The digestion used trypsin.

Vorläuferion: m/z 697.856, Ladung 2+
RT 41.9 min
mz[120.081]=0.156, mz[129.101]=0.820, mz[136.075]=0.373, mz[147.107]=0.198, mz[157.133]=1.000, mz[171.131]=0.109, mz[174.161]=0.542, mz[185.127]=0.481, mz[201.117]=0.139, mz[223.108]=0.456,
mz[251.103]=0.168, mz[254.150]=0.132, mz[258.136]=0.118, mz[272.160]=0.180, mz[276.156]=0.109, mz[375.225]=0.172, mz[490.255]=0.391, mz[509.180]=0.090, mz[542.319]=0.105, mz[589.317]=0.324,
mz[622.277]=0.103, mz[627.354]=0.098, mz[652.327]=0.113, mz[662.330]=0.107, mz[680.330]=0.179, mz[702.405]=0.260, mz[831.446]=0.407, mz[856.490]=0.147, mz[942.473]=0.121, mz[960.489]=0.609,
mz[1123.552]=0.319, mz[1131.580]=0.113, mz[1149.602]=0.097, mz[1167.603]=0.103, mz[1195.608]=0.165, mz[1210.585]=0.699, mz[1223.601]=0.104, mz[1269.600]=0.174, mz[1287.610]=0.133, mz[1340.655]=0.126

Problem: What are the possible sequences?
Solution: {"ALSYEELVDVEK": "confident"}

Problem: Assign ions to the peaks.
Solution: 157.13 -> a2, 129.10 -> y1-H2O, 1210.59 -> y10, 960.49 -> y8, 185.13 -> b2, 223.11 -> internal-SY-CO, 831.45 -> y7, 490.26 -> y4, 136.08 -> immonium Y, 589.32 -> y5, 1123.55 -> y9, 702.41 -> y6, 272.16 -> b3, 375.23 -> y3, 251.10 -> internal-SY, 254.15 -> b3-H2O, 942.47 -> y8-H2O, 276.16 -> y2

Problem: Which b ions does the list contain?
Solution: b2 and b3.

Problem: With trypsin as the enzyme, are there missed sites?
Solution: Missed cleavages: none.

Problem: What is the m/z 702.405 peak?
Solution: The peak at m/z 702.405 belongs to y6, i.e. the last 6 residues (LVDVEK), charge 1+.